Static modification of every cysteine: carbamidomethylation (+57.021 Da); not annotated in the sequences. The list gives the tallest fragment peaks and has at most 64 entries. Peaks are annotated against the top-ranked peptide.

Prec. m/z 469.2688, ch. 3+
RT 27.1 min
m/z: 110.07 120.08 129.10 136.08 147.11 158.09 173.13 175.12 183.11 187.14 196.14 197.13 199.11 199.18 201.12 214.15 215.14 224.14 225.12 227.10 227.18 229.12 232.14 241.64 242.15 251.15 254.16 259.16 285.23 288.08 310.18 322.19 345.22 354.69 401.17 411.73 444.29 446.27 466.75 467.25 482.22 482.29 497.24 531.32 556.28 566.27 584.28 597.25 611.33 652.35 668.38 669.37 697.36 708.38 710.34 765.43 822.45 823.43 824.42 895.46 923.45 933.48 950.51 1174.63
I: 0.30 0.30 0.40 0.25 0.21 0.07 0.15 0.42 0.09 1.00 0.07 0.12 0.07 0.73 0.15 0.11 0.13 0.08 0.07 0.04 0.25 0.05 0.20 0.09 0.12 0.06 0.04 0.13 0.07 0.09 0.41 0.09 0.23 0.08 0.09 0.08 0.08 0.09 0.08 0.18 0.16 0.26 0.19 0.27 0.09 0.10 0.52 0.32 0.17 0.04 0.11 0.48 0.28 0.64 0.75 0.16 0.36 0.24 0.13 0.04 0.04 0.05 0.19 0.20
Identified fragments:
- 175.12: y1 +R
- 232.14: y2 +G
- 345.22: y3 +I
- 444.29: y4 +V
- 531.32: y5 +S
- 668.38: y6 +H
- 765.43: y7 +P
- 822.45: y8 +G
- 411.73: y8++
- 950.51: y9 +Q
- 215.14: b2 +TI
- 158.09: y1-NH3
- 933.48: y9-NH3
- 466.75: y9-H2O++
- 467.25: y9-NH3++
- 1174.63: y11-NH3
- 197.13: b2-H2O
- 187.14: a2
- 110.07: imm(H)
Putative peptide: TIQLQGPHSVIGR
Estimated probability: 99%
Close rivals: none
Molecular formula: C61H104N20O18
Share of listed intensity explained: 32%
Cleavages seen: 10 of 12
Protein match: Superoxide dismutase [Cu-Zn] (409398, A0A7M6UDS2)
Residues: 101-113
Neutral mass: 1404.785 Da

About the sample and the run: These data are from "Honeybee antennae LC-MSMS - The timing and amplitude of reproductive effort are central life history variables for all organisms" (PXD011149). The sample was taken from Apis mellifera. Digestion was done with trypsin. Instrument used: Q Exactive.